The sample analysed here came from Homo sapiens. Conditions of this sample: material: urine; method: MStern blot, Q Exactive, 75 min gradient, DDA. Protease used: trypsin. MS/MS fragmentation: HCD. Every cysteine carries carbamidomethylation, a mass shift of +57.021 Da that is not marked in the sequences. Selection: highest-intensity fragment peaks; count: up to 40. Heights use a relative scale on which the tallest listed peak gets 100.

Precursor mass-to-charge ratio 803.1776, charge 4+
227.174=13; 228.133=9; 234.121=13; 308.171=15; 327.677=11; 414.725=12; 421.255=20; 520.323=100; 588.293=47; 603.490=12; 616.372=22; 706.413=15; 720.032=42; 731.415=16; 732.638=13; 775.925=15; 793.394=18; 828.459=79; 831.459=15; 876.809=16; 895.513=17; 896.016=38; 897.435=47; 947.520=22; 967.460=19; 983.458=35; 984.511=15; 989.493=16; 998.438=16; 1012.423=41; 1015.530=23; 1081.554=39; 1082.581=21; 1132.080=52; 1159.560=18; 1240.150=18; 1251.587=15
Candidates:
#1 HGLLVPNNTTDQELQHIRNSLPDTVQIR isolated at M+1 | 0.90
Share of listed intensity explained: 49%
Protein match: Eukaryotic translation initiation factor 6 (EIF6, P56537)
Species: Homo sapiens
Stretches of unproven order: H1-L3, P6-N7, N8-T9, D11-E13, L14-H16, I17-L21, P22-D23, T24-R28
What each peak is: 227.174 int(LL) | 228.133 int(VQ) | 308.171 b3 | 414.725 y7(2+) | 421.255 b4 | 520.323 b5 | 616.372 y5 | 706.413 y12(2+) | 731.415 b7 | 828.459 y7 | 895.513 y15(2+) | 896.016 y15(2+) iso1 | 1015.530 y17-NH3(2+) | 1081.554 y18(2+) | 1132.080 y19(2+)